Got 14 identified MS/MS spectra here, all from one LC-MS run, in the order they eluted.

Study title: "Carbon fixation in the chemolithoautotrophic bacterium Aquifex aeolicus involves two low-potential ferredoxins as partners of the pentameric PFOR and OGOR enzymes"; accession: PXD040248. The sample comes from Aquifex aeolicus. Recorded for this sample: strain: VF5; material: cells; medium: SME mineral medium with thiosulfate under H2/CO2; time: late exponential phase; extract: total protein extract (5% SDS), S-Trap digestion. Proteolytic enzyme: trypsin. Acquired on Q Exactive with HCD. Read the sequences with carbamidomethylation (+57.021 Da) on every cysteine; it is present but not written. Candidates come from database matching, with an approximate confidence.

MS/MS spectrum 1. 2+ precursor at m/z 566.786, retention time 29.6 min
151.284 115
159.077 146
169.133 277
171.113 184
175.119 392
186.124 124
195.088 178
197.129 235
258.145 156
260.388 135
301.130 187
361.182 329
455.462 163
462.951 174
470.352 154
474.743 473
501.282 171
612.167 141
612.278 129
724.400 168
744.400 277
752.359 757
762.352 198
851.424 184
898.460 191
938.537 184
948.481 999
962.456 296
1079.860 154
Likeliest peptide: AVSLM[+15.9949]QQPDK, probability 0.90
Theoretical neutral mass: 1131.5594 Da
Share of listed intensity explained: 14%
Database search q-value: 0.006
Protein match: Thioredoxin reductase (trxB, O66790)
Residues: 2-11
Ion assignments: y8 = 962.456, y6 = 762.352, y8-CH4SO = 898.460, b2 = 171.113, b3 = 258.145

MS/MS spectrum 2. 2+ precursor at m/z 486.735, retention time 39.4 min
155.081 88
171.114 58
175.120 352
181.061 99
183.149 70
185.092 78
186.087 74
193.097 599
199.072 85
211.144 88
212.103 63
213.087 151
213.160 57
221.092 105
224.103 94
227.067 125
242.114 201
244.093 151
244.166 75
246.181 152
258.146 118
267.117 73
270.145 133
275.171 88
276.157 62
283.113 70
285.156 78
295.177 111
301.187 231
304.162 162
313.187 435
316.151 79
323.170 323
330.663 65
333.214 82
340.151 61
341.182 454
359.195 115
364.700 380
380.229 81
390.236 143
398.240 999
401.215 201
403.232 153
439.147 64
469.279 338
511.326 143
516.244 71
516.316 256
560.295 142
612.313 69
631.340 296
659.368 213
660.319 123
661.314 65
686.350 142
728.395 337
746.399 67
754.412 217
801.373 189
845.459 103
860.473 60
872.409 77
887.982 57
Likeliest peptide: EDPDLVER, probability 0.99
Theoretical neutral mass: 971.4560 Da
Share of listed intensity explained: 20%
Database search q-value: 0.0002
Protein match: Lysine--tRNA ligase (lysS, O67258)
Residues: 492-499
Ion assignments: y6^2+ = 364.700, y1 = 175.120, y6 = 728.395, y5 = 631.340, y4 = 516.316, y2 = 304.162, y3 = 403.232, b2-H2O = 227.067, b4-H2O = 439.147

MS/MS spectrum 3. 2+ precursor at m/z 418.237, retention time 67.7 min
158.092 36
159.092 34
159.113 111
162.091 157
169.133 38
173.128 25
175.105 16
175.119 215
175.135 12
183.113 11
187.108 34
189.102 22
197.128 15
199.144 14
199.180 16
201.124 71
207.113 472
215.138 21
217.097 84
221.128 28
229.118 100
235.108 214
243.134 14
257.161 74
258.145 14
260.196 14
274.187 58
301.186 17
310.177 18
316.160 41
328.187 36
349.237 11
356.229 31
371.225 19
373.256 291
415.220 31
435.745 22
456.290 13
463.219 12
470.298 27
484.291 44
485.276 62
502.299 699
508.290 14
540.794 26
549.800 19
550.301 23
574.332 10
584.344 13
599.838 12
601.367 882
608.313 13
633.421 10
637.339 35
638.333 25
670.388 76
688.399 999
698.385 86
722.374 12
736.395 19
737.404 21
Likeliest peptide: FSVEVVR, probability 0.99
Theoretical neutral mass: 834.4600 Da
Share of listed intensity explained: 84%
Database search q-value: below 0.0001
Ion assignments: y6 = 688.399, y5 = 601.367, y4 = 502.299, a2 = 207.113, y3 = 373.256, y1 = 175.119, b2 = 235.108, internal SV-CO = 159.113, internal VE = 229.118, b2-H2O = 217.097, y6-H2O = 670.388, y2-NH3 = 257.161, internal VE-CO = 201.124, y4-NH3 = 485.276, y2 = 274.187, y4-H2O = 484.291, y1-NH3 = 158.092, internal VEV = 328.187, internal SV = 187.108, y3-NH3 = 356.229, internal SVEV = 415.220, internal VEV-H2O = 310.177, y5^2+ = 301.186, internal VV = 199.144, y5-NH3 = 584.344, b4 = 463.219

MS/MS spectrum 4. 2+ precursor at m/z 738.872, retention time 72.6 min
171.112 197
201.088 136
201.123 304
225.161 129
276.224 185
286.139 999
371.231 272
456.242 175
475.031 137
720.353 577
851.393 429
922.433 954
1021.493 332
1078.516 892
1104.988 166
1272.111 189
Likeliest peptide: VADIGVAMGSGTEAAK, probability 0.90
Theoretical neutral mass: 1475.7290 Da
Share of listed intensity explained: 82%
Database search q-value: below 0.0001
Protein match: Cation transporting ATPase (E1-E2 family) (ctrA1, O66938)
Residues: 586-601
Ion assignments: b3 = 286.139, y10 = 922.433, y12 = 1078.516, y8 = 720.353, y9 = 851.393, y11 = 1021.493, y2-NH3 = 201.123, b2 = 171.112, b5 = 456.242, internal EA = 201.088

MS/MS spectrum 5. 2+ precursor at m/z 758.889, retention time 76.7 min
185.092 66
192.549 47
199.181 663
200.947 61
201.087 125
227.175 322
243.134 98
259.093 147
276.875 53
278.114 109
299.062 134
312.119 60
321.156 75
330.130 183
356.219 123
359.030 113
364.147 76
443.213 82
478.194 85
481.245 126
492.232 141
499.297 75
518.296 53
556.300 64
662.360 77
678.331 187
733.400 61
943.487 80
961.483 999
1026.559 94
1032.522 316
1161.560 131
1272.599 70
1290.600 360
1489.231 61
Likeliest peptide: LIEEAPSVSVSEEK, probability 0.90
Theoretical neutral mass: 1515.7668 Da
Share of listed intensity explained: 77%
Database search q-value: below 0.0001
Protein match: Biotin carboxylase (accC1, O67580)
Residues: 237-250
Ion assignments: y9 = 961.483, a2 = 199.181, y12 = 1290.600, b2 = 227.175, y10 = 1032.522, y6 = 678.331, internal EEA = 330.130, internal EE = 259.093, y4 = 492.232, y11 = 1161.560, y9^2+ = 481.245, internal EA = 201.087, b3 = 356.219, internal IE = 243.134, internal IEEA = 443.213, y12-H2O = 1272.599, internal PS = 185.092, b5 = 556.300, internal EEA-H2O = 312.119

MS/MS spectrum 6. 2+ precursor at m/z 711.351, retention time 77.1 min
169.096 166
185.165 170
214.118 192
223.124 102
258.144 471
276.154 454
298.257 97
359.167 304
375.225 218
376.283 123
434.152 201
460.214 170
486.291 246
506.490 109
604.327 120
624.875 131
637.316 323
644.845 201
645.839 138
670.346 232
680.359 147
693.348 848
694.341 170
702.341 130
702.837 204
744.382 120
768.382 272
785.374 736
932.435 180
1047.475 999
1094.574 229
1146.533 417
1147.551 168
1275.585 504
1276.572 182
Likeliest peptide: RSDTPLDFDVEK, probability 0.99
Theoretical neutral mass: 1420.6834 Da
Share of listed intensity explained: 56%
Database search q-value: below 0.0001
Protein match: Arginine--tRNA ligase (argS, O67068)
Residues: 437-448
Ion assignments: b9 = 1047.475, b7 = 785.374, b11 = 1275.585, y2-H2O = 258.144, y2 = 276.154, b10 = 1146.533, y5 = 637.316, b3 = 359.167, b6 = 670.346, y3 = 375.225, precursor-NH3^2+ = 702.837, b8 = 932.435, b4 = 460.214, precursor-H2O^2+ = 702.341

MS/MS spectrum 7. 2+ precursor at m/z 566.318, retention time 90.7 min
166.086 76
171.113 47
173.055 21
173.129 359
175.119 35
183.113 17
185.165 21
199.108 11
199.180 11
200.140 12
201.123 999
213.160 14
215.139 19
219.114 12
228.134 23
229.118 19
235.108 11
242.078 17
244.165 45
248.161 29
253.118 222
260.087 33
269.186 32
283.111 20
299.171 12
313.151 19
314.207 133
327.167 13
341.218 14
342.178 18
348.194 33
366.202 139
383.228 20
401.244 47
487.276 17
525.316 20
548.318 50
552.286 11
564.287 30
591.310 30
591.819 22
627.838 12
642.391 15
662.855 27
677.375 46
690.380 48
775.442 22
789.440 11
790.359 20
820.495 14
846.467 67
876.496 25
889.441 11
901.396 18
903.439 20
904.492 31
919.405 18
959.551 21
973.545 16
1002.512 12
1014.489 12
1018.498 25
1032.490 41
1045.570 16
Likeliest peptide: INNLINQFR, probability 0.90
Theoretical neutral mass: 1130.6196 Da
Share of listed intensity explained: 6%
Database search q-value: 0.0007
Protein match: histidine kinase (hksP3, O67052)
Residues: 432-440
Ion assignments: y5 = 677.375, y1 = 175.119, y7 = 904.492, y4 = 564.287, b2 = 228.134, b3 = 342.178, a2 = 200.140

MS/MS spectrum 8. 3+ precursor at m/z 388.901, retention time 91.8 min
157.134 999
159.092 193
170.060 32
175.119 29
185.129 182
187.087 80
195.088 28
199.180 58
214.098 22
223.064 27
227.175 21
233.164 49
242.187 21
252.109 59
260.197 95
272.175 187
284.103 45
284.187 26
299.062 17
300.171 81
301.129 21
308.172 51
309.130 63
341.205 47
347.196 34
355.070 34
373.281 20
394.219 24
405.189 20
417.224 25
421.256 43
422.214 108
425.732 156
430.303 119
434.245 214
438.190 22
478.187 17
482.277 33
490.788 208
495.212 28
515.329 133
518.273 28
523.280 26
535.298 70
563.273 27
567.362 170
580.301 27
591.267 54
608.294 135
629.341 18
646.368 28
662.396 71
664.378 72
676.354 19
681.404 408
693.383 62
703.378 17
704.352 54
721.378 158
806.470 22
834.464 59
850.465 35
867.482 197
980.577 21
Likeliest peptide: AILWNHGILK, probability 0.99
Theoretical neutral mass: 1163.6815 Da
Share of listed intensity explained: 73%
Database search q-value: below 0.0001
Protein match: Small ribosomal subunit protein bS16 (rpsP, O66523)
Residues: 71-80
Ion assignments: a2 = 157.134, y6 = 681.404, y7^2+ = 434.245, y8^2+ = 490.788, y7 = 867.482, imm W = 159.092, internal LW-CO = 272.175, b2 = 185.129, y5 = 567.362, y7-NH3^2+ = 425.732, y4 = 430.303, internal NHGI = 422.214, y2 = 260.197, internal LW = 300.171, y6-NH3 = 664.378, internal NHG = 309.130, internal NH = 252.109, internal IL-CO = 199.180, internal HGI = 308.172, y6^2+ = 341.205, internal HGIL = 421.256, y7-NH3 = 850.465, y8-NH3^2+ = 482.277, internal HG = 195.088, internal WNHG = 495.212, y5^2+ = 284.187, internal WNH = 438.190, internal WN = 301.129, y2-H2O = 242.187, y8 = 980.577, internal IL = 227.175, y3 = 373.281

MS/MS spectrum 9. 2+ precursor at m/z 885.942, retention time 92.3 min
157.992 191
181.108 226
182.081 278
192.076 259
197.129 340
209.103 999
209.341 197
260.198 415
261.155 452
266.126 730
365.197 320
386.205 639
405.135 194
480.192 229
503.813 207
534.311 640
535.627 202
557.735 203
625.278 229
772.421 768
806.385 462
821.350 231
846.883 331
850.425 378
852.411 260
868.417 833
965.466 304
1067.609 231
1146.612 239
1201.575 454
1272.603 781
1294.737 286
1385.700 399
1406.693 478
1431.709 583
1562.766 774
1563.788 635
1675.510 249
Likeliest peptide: AHGVEMNLLSEESINK, probability 0.99
Theoretical neutral mass: 1769.8618 Da
Share of listed intensity explained: 35%
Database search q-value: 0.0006
Protein match: 3-oxoacyl-[acyl-carrier-protein] reductase FabG (fabG, O67610)
Residues: 59-74
Ion assignments: b2 = 209.103, y14 = 1562.766, b3 = 266.126, y12 = 1406.693, y7 = 806.385, y2 = 261.155, y15^2+ = 850.425, b4 = 365.197, b8 = 852.411, y10 = 1146.612, b6 = 625.278, a2 = 181.108

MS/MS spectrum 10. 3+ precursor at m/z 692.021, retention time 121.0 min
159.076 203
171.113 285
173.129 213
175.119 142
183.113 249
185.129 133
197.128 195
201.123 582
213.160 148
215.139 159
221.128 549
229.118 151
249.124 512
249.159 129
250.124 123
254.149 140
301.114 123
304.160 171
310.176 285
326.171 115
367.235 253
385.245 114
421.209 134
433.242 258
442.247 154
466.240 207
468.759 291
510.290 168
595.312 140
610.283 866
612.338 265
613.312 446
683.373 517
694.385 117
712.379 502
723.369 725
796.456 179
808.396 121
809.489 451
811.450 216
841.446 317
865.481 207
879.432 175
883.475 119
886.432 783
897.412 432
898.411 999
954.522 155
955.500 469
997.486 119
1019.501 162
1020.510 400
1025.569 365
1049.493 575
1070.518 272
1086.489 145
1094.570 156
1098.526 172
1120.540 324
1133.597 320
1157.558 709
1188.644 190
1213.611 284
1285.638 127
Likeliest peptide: SAKPEVALSAAYYLGNEYK, probability 0.99
Theoretical neutral mass: 2073.0419 Da
Share of listed intensity explained: 37%
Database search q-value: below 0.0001
Protein match: Tetratricopeptide repeat protein (aq_1989, O67796)
Residues: 758-776
Ion assignments: y5 = 610.283, y7 = 886.432, y6 = 723.369, y8 = 1049.493, b7 = 683.373, b11 = 1025.569, y9 = 1120.540, b10-H2O^2+ = 468.759, y2 = 310.176, b6 = 612.338, b9-H2O^2+ = 433.242, b9-H2O = 865.481, b2 = 159.076, b8 = 796.456, internal PEVAL = 510.290, b10 = 954.522, b9^2+ = 442.247, b6-NH3 = 595.312, y3-H2O = 421.209, internal GNE = 301.114, internal PEV = 326.171

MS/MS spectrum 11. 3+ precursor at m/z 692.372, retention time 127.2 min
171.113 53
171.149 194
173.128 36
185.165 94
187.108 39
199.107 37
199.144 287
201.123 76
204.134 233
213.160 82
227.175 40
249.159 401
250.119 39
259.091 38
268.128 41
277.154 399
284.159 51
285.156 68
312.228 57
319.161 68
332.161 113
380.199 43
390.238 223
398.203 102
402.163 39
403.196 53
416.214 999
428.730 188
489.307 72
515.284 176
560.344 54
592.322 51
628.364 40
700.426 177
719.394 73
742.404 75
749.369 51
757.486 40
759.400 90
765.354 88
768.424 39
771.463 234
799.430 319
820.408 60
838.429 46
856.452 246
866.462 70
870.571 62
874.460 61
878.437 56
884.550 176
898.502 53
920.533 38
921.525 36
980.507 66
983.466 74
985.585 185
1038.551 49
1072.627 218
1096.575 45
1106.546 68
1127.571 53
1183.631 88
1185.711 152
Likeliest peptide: YILVATGSSPTSVGNLVPDGK, probability 0.99
Theoretical neutral mass: 2074.0946 Da
Share of listed intensity explained: 51%
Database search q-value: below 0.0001
Protein match: Dihydrolipoyl dehydrogenase (lpdA, O66945)
Residues: 135-155
Ion assignments: y4 = 416.214, a2 = 249.159, b2 = 277.154, y8 = 799.430, y2 = 204.134, b3 = 390.238, y5 = 515.284, y4-H2O = 398.203, internal LV-CO = 185.165, y12 = 1183.631, internal LV = 213.160, y7 = 742.404, b4 = 489.307, internal GNL = 285.156, y3 = 319.161, b9-H2O = 874.460, b5 = 560.344, y9 = 898.502, internal VA = 171.113, y12^2+ = 592.322, y6 = 628.364, internal IL = 227.175, y2-NH3 = 187.108, internal PT = 199.107
Another precursor seems to contribute: VVLSTIAPTELLK/2 at m/z 692.43, with b2 = 199.144, b3 = 312.228, y6 = 700.426, y7 = 771.463, y8 = 884.550, y10 = 1072.627, y11 = 1185.711

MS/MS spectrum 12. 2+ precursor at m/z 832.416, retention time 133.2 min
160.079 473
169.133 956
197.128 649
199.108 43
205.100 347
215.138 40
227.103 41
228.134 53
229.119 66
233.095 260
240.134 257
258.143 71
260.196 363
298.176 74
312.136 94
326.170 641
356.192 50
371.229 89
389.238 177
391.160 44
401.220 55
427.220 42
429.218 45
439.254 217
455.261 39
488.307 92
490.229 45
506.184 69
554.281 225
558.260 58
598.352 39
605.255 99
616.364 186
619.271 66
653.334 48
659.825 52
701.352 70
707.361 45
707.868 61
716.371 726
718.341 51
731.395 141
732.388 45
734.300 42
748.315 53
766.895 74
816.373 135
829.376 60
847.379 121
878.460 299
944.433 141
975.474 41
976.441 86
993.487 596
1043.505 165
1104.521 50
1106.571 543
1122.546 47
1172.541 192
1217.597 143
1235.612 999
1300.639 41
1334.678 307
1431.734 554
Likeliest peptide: MTPVELDFDQVEKI, probability 0.99
Theoretical neutral mass: 1662.8175 Da
Share of listed intensity explained: 83%
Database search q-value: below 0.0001
Protein match: Transcription termination/antitermination protein NusG (nusG, O67757)
Residues: 235-248
Ion assignments: y10 = 1235.612, internal PV-CO = 169.133, y12^2+ = 716.371, internal PV = 197.128, internal PVE = 326.170, y8 = 993.487, y12 = 1431.734, y9 = 1106.571, y2 = 260.196, a2 = 205.100, y11 = 1334.678, y7 = 878.460, b2 = 233.095, internal EK-H2O = 240.134, internal PVELD = 554.281, internal PVEL = 439.254, y5 = 616.364, y3 = 389.238, y10-H2O = 1217.597, y6 = 731.395, b3-H2O = 312.136, y4 = 488.307, y3-H2O = 371.229, y13^2+ = 766.895, internal TPV = 298.176, internal EK = 258.143, internal PVELDF = 701.352, internal DFDQ = 506.184, internal VE = 229.119, y12-H2O^2+ 13C = 707.868, b5 = 558.260, a4 = 401.220, internal QV = 228.134, b6-H2O = 653.334, b4 = 429.218, internal FDQV = 490.229, y12-H2O^2+ = 707.361, internal FDQ = 391.160, internal TP = 199.108, internal TPVE = 427.220, y8-H2O = 975.474, y5-H2O = 598.352

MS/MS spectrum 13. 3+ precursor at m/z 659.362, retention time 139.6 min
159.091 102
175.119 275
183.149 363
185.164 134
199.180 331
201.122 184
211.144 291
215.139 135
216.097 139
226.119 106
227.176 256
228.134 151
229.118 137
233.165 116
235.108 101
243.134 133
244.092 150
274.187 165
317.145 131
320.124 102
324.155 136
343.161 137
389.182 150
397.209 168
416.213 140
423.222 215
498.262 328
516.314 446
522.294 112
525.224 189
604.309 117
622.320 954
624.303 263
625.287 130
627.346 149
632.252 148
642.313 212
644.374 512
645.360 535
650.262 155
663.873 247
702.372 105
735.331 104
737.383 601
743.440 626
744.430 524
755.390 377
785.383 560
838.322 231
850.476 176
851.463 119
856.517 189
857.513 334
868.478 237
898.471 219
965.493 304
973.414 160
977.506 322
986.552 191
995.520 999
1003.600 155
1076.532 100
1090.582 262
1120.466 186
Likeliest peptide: EGINEVILLPLYPQYSK, probability 0.99
Theoretical neutral mass: 1975.0666 Da
Share of listed intensity explained: 36%
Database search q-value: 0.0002
Protein match: Ferrochelatase (hemH, O67083)
Residues: 108-124
Ion assignments: y8 = 995.520, y5 = 622.320, b7-H2O = 737.383, y6 = 785.383, b7 = 755.390, y8^2+ = 498.262, y8-H2O = 977.506, b6-H2O = 624.303, b8 = 868.478, y7 = 898.471, b6 = 642.313, y3 = 397.209, internal YPQ = 389.182, internal NEV = 343.161, b6-NH3 = 625.287, y5-H2O = 604.309
Another precursor seems to contribute: VGGGM[+15.9949]TMPPEFIVQEVLR/3 at m/z 659.34, with y1 = 175.119, y4 = 516.314, y5 = 644.374, b7 = 650.262, y6 = 743.440, b10 = 973.414, y8 = 1003.600

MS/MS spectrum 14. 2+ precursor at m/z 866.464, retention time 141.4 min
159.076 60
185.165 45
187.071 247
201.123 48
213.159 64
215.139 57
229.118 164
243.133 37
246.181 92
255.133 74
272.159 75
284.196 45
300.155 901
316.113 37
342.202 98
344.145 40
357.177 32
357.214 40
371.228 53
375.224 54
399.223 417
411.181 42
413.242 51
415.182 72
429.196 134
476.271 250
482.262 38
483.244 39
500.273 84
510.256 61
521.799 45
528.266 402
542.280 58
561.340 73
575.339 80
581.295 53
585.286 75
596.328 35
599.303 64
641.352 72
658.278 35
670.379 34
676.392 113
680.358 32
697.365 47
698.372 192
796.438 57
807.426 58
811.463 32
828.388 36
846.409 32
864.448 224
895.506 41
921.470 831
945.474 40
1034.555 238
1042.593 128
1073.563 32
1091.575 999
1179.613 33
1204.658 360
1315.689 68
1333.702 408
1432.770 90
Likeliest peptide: DALVEIGIGGMTVTEVK, probability 0.99
Theoretical neutral mass: 1730.9124 Da
Share of listed intensity explained: 84%
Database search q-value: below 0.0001
Protein match: Nitrogen regulatory protein P-II (glnB, O66513)
Residues: 18-34
Ion assignments: y11 = 1091.575, b3 = 300.155, y9 = 921.470, b4 = 399.223, y13 = 1333.702, b5 = 528.266, y12 = 1204.658, y4 = 476.271, b2 = 187.071, y10 = 1034.555, y8 = 864.448, b7 = 698.372, internal VE = 229.118, y6 = 676.392, internal LVE = 342.202, y2 = 246.181, y14 = 1432.770, a5 = 500.273, y5 = 575.339, a3 = 272.159, b6 = 641.352, y13-H2O = 1315.689, internal LV = 213.159, b5-H2O = 510.256, a2 = 159.076, y7 = 807.426, internal EI-CO = 215.139, y3 = 375.224, a4 = 371.228, internal ALVE = 413.242, internal TV = 201.123, internal ALV = 284.196, internal LV-CO = 185.165, y3-H2O = 357.214, internal EI = 243.133, a7 = 670.379, b7-H2O = 680.358, y11-H2O = 1073.563, b8 = 811.463